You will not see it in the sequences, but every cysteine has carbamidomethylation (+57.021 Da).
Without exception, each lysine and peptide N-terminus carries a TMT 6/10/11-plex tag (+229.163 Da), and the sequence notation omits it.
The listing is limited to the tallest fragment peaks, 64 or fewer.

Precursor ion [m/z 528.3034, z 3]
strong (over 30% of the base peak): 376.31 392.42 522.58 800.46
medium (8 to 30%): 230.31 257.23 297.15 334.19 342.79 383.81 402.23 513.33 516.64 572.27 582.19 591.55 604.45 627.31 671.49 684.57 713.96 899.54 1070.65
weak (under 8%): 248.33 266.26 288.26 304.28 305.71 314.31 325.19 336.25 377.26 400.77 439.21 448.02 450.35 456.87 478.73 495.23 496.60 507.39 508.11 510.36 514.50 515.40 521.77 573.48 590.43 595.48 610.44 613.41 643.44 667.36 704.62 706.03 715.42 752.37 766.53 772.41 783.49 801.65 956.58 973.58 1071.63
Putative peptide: GDLGVEVGNHK, almost certain
Modifications: only the fixed ones | Elemental formula: C63[13C]8H117N17[15N]2O21 | Monoisotopic mass: 1581.8881 Da | Matched intensity: 72% | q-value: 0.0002 | Precursor neutral mass: 1581.888 Da
Peak assignments: 522.58 [prec-H2O+++], 800.46 [b6], 392.42 [y5++], 376.31 [y1], 684.57 [y4], 513.33 [y2], 671.49 [b5], 572.27 [b4], 257.23 [y2++], 604.45 [b10++], 342.79 [y4++], 591.55 [y9++], 899.54 [b7], 402.23 [b2], 1070.65 [b9], 627.31 [y3], 314.31 [y3++], 667.36 [y4-NH3], 801.65 [b6 iso1], 956.58 [b8], 456.87 [y6++], 783.49 [y5], 400.77 [b6++], 515.40 [b3], 377.26 [y1 iso1], 450.35 [b7++], 336.25 [b5++], 514.50 [y2 iso1], 610.44 [y3-NH3], 1071.63 [b9 iso1]

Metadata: The biological source of the sample is Paratrimastix pyriformis. Differential centrifugation fractions (9 pellets plus cytosol); SP3 trypsin digestion; TMT10plex labelling; pooled and high-pH reversed-phase fractionated into 8 fractions; nanoLC on 50 cm EASY-Spray column, Orbitrap Fusion SPS-MS3. Recorded for this sample: material: cells; tmt channels: differential centrifugation subcellular fractions (LOPIT). Proteolytic enzyme: trypsin. Tandem mass spectra were obtained on Orbitrap Fusion by means of CID fragmentation. Fragment masses are of low resolution, good to about 0.5 m/z.